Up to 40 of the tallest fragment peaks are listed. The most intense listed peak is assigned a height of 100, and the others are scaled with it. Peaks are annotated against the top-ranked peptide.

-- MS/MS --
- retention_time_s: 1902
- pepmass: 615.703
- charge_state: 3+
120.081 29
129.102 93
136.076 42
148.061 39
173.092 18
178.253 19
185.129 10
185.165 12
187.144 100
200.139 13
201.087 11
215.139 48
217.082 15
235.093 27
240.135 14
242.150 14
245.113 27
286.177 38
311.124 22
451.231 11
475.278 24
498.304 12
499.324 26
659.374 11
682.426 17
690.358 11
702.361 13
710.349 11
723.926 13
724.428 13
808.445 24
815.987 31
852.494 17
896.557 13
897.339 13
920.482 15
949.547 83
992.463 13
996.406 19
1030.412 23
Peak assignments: {"187.144": "a(2)+", "215.139": "b(2)+", "240.135": "int(PAA)", "286.177": "b(3)+", "451.231": "int(QPPQ)", "475.278": "y(9)++", "498.304": "int(LQKQ)", "499.324": "y(5)+", "723.926": "y(13)++", "724.428": "y(13)++ 13C", "815.987": "y(15)++", "852.494": "y(8)+", "896.557": "b(8)+", "949.547": "y(9)+"}
Best hit: TLALLQKQPPQQPAAKI
Est. probability: 90%
Modifications: none
Formula: C84H145N23O23
Matched intensity: 44%
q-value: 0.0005
Species: Homo sapiens
Measured neutral mass: 1844.087 Da
Peptide ends: one end was not made by the enzyme

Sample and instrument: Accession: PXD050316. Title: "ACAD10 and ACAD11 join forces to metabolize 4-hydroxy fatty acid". Sample organism: Homo sapiens. Experimental condition: material: cell lysate affinity pull-down; extract: anti-HA pull-down. For digestion, Glu-C was used. Fragmentation by HCD; spectra measured on Orbitrap Fusion Lumos.